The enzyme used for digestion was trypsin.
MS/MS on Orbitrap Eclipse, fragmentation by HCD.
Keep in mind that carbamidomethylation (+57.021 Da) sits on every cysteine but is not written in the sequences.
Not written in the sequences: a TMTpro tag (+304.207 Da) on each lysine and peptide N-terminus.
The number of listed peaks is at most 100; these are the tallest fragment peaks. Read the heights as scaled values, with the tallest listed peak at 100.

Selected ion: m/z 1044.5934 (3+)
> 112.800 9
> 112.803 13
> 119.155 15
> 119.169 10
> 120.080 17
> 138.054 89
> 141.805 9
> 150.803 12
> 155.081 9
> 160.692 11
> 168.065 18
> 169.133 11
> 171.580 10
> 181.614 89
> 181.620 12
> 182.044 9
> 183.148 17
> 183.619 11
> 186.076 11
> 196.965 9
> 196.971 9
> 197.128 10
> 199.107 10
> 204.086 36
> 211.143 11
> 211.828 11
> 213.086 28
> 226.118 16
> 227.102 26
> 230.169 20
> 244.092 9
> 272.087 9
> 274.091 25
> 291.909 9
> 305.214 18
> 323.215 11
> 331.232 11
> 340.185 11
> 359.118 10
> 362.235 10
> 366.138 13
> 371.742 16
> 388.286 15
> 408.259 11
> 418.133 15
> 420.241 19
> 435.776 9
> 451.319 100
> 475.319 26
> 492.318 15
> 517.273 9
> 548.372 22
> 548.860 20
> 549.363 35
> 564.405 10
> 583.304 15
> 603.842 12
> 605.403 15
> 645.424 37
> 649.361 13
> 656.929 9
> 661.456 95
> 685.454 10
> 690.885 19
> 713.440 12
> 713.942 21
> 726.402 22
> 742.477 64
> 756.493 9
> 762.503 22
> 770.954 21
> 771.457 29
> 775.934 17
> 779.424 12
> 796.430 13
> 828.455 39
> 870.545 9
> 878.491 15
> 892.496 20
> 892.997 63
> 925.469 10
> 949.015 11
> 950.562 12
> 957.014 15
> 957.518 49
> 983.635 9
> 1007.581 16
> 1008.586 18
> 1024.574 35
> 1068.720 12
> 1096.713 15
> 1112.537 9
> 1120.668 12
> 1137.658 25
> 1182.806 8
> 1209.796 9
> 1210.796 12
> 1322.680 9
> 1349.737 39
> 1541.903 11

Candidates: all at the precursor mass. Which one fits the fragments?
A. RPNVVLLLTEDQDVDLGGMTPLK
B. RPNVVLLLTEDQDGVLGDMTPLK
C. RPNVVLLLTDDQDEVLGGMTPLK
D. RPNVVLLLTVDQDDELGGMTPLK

It's C: RPNVVLLLTDDQDEVLGGMTPLK. Count the b and y ions that match: 16 for A, 14 for B, 21 for C and 16 for D.

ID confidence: 0.98
Peak labels: 451.319 y1, 564.405 y2, 661.456 y3, 331.232 y3 2+, 762.503 y4, 950.562 y6, 1007.581 y7, 1120.668 y8, 796.430 y12 2+, 870.545 b5, 435.776 b5 2+, 983.635 b6, 492.318 b6 2+, 1096.713 b7, 548.860 b7 2+, 1209.796 b8, 605.403 b8 2+, 713.440 b10 2+, 770.954 b11 2+, 892.496 b13 2+, 957.014 b14 2+, 1068.720 a7, 359.118 internal DDQ, 305.214 tag ion, 713.942 b10 2+ isotope, 771.457 b11 2+ isotope, 1008.586 y7 isotope, 1210.796 b8 isotope